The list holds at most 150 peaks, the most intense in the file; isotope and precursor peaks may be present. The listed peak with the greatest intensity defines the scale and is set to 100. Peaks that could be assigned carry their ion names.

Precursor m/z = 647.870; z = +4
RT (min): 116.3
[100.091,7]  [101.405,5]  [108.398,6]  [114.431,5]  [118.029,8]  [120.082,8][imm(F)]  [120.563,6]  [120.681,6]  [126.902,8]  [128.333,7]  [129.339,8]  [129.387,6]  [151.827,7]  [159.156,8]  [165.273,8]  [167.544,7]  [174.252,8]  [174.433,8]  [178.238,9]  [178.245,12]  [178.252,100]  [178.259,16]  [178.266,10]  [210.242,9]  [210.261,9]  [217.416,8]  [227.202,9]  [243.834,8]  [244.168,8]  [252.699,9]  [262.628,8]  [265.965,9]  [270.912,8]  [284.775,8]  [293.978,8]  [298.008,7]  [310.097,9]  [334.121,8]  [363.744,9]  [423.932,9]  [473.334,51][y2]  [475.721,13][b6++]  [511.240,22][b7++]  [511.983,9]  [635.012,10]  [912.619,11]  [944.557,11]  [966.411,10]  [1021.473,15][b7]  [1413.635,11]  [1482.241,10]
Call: (+229.16)-M(+15.99)HFSSDAPINLNALLFVPK(+229.16)
Est. probability: 0.60
Neutral mass: 2587.451 Da

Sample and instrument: The sample derives from Desulfitobacterium hafniense DCB-2. Digested with trypsin. The mass spectrometer used was Orbitrap Fusion Lumos, with HCD as the fragmentation method.